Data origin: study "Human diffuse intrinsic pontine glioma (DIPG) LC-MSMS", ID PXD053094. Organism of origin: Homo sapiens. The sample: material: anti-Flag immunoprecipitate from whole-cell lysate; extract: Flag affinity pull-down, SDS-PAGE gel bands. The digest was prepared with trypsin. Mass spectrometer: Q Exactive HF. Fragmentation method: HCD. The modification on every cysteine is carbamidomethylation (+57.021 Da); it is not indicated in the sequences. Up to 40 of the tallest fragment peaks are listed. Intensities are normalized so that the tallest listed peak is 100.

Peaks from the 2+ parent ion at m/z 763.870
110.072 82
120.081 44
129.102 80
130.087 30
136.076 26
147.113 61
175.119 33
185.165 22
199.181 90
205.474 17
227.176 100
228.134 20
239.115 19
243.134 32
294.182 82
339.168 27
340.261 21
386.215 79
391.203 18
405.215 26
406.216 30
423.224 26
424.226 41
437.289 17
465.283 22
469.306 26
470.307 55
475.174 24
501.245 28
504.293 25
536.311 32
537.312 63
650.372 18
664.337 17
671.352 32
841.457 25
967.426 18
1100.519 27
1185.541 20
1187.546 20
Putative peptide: [-17.0265]-QNLAEM[+15.9949]GLAVDPNR
Reliability: fairly confident, 90%
Matched intensity: 17%
Bond coverage: 6 of 13
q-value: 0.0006
Source protein: Nucleolar protein 16 (NOP16, Q9Y3C1)
Taxon: Homo sapiens
Neutral mass: 1525.725 Da
Fragment annotation: 175.119 = y1; 339.168 = b3; 386.215 = y3; 501.245 = y4; 671.352 = y6; 841.457 = y8; 1100.519 = y10-NH3